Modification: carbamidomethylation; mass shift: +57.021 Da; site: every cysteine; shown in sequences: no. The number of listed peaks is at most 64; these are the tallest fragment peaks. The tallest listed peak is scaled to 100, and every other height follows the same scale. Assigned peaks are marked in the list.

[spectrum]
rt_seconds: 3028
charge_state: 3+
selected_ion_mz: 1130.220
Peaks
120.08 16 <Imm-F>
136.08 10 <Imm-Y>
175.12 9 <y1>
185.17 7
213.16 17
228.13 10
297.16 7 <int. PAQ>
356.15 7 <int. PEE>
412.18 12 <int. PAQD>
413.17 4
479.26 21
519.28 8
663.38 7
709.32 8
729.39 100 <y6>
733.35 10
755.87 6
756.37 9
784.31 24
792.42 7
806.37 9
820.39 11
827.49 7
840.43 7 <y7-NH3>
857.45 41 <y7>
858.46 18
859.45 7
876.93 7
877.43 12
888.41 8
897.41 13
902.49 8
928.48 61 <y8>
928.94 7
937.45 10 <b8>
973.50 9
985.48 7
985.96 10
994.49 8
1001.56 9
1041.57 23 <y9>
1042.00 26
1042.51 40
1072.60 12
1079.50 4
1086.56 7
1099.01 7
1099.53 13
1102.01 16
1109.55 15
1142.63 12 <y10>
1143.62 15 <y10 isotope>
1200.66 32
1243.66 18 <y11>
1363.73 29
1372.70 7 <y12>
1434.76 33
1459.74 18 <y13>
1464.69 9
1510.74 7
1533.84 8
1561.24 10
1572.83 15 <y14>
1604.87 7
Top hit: [Acetyl]-LLPAQDQEDPEEFYVLSETTLAQPQSLER
Certainty: highly likely
Modified residues: acetylation on the N-terminus | Monoisotopic mass: 3387.6358 Da | Matched intensity: 41% | Bonds covered: 11 of 28 | Source protein: UBX domain-containing protein 6 (UBXN6, Q9BZV1) | Measured neutral mass: 3387.638 Da

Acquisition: The sample originates from Homo sapiens. Fragmented using HCD.